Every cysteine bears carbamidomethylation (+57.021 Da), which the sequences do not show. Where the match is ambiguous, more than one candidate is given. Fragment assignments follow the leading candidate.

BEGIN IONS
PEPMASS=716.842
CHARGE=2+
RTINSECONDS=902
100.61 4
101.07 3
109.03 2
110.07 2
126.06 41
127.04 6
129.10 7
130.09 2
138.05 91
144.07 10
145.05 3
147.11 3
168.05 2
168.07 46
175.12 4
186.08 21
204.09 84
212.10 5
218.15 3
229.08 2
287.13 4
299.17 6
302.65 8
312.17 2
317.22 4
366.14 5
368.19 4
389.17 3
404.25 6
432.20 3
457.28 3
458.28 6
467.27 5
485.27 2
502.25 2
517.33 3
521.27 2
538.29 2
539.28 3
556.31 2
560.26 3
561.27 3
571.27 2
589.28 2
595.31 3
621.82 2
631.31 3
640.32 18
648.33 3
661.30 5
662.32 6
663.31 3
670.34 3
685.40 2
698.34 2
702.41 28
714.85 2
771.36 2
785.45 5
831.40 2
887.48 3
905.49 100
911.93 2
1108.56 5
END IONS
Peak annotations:
m/z 147.11: y1
m/z 218.15: y2
m/z 317.22: y3
m/z 404.25: y4
m/z 517.33: y5
m/z 299.17: b3
m/z 485.27: b5
m/z 556.31: b6
m/z 129.10: y1-H2O
m/z 130.09: y1-NH3
m/z 368.19: b4-H2O
m/z 467.27: b5-H2O
m/z 538.29: b6-H2O
m/z 539.28: b6-NH3
m/z 457.28: a5
m/z 138.05: oxonium HexNAc fragment
m/z 144.07: oxonium HexNAc fragment
m/z 168.07: oxonium HexNAc-2H2O
m/z 186.08: oxonium HexNAc-H2O
m/z 204.09: oxonium HexNAc
m/z 366.14: oxonium HexHexNAc
m/z 702.41: Y0
m/z 905.49: Y1
m/z 1108.56: Y2
Best candidate: AN[Glycan:HexNAc2Hex2]ISVAK
Reliability: 0.90
Also possible: none
Calculated monoisotopic mass: 1431.6716 Da; Intensity explained: 71%; Protein's organism: Echinococcus multilocularis; Observed mass: 1431.669 Da

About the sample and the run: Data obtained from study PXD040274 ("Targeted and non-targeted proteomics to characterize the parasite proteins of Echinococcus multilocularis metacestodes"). The biological material was derived from Echinococcus multilocularis. The sample: material: metacestode vesicle tissue; method: nanoLC C18, Q Exactive, data-dependent label-free. Digest: trypsin. The data were collected using HCD fragmentation.